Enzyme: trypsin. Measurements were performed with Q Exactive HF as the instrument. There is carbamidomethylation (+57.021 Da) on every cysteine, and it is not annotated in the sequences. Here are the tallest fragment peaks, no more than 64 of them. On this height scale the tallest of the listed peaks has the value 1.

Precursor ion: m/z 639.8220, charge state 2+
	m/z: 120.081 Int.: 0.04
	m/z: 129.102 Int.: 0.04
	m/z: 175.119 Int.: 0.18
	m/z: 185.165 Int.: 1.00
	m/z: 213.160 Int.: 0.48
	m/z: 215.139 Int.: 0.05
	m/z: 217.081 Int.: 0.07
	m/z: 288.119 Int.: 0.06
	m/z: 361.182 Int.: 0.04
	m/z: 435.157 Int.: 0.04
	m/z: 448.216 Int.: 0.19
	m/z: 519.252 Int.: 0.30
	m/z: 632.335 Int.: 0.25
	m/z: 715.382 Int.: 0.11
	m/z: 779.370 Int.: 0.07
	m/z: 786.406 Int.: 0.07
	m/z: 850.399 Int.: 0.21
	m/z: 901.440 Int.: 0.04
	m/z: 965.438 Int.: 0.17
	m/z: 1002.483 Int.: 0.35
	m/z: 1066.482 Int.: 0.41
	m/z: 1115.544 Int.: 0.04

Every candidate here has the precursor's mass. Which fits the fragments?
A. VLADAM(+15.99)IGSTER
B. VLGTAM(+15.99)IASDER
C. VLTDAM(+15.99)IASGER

Selected: C, VLTDAM(+15.99)IASGER.

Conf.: near certain
Annotated peaks: {"175.119": "y1", "185.165": "a2", "213.160": "b2", "215.139": "LT internal", "217.081": "TD internal", "288.119": "TDA internal", "361.182": "y3", "435.157": "TDAM(+15.99) internal", "448.216": "y4", "519.252": "y5", "632.335": "y6", "779.370": "y7", "786.406": "y8-CH4SO", "850.399": "y8", "901.440": "y9-CH4SO", "965.438": "y9", "1002.483": "y10-CH4SO", "1066.482": "y10"}